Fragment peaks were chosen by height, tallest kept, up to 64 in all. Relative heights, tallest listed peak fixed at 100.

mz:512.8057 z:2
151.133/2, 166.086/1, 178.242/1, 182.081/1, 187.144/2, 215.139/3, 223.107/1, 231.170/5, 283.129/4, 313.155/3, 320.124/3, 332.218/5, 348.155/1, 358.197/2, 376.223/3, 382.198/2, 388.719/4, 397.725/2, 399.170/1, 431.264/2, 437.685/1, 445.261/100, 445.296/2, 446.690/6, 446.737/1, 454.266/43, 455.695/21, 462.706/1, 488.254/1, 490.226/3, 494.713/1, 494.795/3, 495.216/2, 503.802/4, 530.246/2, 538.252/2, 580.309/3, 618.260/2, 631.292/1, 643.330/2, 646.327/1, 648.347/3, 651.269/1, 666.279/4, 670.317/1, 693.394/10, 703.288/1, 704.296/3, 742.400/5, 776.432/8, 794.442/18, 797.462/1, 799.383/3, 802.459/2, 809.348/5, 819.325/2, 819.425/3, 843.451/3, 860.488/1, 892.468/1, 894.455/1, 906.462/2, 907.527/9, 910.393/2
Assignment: HLTEVLTLV (65%); ELSHLLTLV (5%)
Another sequence also explains some of the peaks.
Peak assignments, assuming the first:
* 445.261 = b_8-H2O++
* 454.266 = b_8++
* 794.442 = b_7
* 693.394 = b_6
* 907.527 = b_8
* 776.432 = b_7-H2O
* 231.170 = y_2
* 332.218 = y_3
* 388.719 = b_7-H2O++
* 503.802 = prec-H2O++
* 580.309 = b_5
* 215.139 = int. LT
* 397.725 = b_7++
* 187.144 = int. LT-CO

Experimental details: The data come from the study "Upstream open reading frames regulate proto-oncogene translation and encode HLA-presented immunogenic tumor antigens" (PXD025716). The biological source of the sample is Homo sapiens. Immunopeptidome study searching for HLA class I ligands derived from upstream open reading frames (uORFs) in malignant and benign tissues to find tumor-associated antigens. This deposit holds only benign CD34-enriched hematopoietic progenitor cells from five donors, each measured in 3 to 5 technical replicate injections. Conditions of this sample: material: CD34-enriched hematopoietic progenitor cells from mobilized blood; clinical group: benign (no hematological malignancy); extract: HLA class I peptides (W6/32 immunoaffinity); method: nano-LC-MS/MS, Orbitrap Fusion Lumos, CID, positive. Note that the peptides were measured with no protease digestion. MS2 fragmentation method: CID.